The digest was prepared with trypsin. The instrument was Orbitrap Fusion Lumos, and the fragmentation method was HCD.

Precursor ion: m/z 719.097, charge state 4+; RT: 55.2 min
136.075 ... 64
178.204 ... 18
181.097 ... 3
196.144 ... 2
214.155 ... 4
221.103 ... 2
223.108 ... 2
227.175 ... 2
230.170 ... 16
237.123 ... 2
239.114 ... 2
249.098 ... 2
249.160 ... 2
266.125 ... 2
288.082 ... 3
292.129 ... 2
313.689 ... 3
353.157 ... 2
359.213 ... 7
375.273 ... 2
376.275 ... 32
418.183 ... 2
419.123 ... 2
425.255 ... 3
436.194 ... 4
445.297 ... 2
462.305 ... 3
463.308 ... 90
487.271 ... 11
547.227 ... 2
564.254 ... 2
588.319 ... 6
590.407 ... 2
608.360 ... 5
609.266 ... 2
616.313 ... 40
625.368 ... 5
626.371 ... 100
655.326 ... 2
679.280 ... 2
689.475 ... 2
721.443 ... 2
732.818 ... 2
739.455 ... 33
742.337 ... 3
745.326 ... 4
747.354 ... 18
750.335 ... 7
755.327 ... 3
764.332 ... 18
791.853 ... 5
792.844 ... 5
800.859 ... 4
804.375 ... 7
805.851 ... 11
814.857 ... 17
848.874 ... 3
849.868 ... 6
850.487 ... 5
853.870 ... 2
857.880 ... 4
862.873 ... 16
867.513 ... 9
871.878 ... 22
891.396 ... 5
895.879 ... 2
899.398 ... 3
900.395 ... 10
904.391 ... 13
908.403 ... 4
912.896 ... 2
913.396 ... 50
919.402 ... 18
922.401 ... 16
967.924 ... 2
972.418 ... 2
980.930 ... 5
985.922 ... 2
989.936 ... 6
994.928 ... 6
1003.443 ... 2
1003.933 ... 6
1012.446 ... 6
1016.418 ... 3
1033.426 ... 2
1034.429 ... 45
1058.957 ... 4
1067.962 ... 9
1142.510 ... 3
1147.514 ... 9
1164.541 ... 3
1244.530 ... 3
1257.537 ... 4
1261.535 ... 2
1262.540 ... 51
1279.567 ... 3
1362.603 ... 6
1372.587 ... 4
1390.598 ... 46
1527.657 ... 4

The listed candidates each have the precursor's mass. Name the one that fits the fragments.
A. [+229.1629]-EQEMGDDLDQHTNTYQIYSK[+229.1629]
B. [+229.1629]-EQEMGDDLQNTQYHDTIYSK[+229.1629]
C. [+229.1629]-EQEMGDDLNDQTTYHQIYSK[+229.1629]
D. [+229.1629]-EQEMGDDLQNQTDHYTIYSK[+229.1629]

Answer: A
b and y ions with a match: 23 for A, 14 for B, 17 for C and 14 for D.

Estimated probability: 0.99
Ions assigned:
136.075,immonium Y
221.103,int. HT-H2O
230.170,whole tag
239.114,int. HT
266.125,int. QH
288.082,int. GDD
292.129,int. YQ
313.689,y3^2
353.157,int. HTN
359.213,b1
376.275,y1
419.123,int. MGDD
425.255,y5-H2O^2
445.297,y2-H2O
463.308,y2
487.271,b2
588.319,a3
608.360,y3-H2O
616.313,b3
626.371,y3
721.443,y4-H2O
739.455,y4
747.354,b4
755.327,b11-H2O^2
764.332,b11^2
804.375,b5
805.851,b12-H2O^2
814.857,b12^2
850.487,y5-NH3
862.873,b13-H2O^2
867.513,y5
871.878,b13^2
913.396,b14-H2O^2
919.402,b6
922.401,b14^2
994.928,b15-H2O^2
1003.933,b15^2
1016.418,b7-H2O
1034.429,b7
1058.957,b16-H2O^2
1067.962,b16^2
1147.514,b8
1244.530,b9-H2O
1262.540,b9
1362.603,a10
1372.587,b10-H2O
1390.598,b10
1527.657,b11